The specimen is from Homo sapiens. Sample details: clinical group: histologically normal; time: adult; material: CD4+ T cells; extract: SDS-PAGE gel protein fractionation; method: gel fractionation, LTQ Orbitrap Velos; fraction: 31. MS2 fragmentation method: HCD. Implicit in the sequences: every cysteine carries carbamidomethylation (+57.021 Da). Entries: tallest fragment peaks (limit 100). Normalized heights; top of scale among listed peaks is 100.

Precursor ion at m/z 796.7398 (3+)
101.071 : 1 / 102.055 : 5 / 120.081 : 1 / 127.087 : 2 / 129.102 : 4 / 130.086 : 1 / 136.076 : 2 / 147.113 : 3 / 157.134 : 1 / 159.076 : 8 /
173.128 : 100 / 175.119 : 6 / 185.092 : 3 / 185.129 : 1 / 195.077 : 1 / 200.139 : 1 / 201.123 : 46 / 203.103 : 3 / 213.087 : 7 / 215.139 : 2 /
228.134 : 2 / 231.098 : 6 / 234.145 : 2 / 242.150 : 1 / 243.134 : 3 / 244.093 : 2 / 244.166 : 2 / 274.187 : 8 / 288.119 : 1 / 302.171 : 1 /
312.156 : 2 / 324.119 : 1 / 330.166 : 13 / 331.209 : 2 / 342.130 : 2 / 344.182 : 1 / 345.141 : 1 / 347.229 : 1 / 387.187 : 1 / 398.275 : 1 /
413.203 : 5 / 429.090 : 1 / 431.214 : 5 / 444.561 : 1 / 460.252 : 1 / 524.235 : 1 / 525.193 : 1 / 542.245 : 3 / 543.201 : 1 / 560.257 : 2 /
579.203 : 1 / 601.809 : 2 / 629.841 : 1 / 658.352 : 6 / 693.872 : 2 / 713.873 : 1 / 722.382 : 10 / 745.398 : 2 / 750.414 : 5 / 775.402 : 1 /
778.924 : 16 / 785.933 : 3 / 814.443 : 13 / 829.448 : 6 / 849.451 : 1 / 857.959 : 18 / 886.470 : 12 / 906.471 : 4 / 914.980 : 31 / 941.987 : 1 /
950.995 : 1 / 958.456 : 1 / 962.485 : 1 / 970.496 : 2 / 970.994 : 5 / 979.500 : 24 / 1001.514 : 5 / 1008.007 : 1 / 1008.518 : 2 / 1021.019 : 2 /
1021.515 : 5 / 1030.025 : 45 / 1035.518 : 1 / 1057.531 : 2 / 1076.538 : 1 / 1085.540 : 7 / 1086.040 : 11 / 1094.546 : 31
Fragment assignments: y3 = 331.209, y4 = 460.252, y6 = 745.398, y10 2+ = 601.809, y11 2+ = 658.352, y12 2+ = 722.382, y13 2+ = 778.924, y14 2+ = 814.443, y15 2+ = 857.959, y16 2+ = 914.980, y17 2+ = 979.500, y18 2+ = 1030.025, y19 2+ = 1094.546, b2 = 201.123, b3 = 330.166, b4 = 431.214, b5 = 560.257, y8-NH3 = 958.456, y9-NH3 = 1057.531, y12-NH3 2+ = 713.873, y15-NH3 2+ = 849.451, y16-NH3 2+ = 906.471, y17-H2O 2+ = 970.496, y17-NH3 2+ = 970.994, y18-H2O 2+ = 1021.019, y18-NH3 2+ = 1021.515, y19-H2O 2+ = 1085.540, y19-NH3 2+ = 1086.040, b3-H2O = 312.156, b4-H2O = 413.203, b5-H2O = 542.245, a2 = 173.128, a3 = 302.171, int. AL-CO = 157.134, int. SA = 159.076, int. AL = 185.129, int. QV-CO = 200.139, int. ET-CO = 203.103, int. ET-H2O = 213.087, int. LE-CO = 215.139, int. QV = 228.134, int. ET = 231.098, int. LQ = 242.150, int. LE = 243.134, int. EN = 244.093, int. LET = 344.182, int. TEN = 345.141, immonium Q = 101.071, immonium E = 102.055
Proposed peptide: SLETENSALQLQVTEREEVRG 0.99
Modified residues: none | Cleavages seen: 13 of 20 | Measured neutral mass: 2387.198 Da | Order not fixed by the main ion series: S1-L2, Q12-E15, R16-E17, V19-G21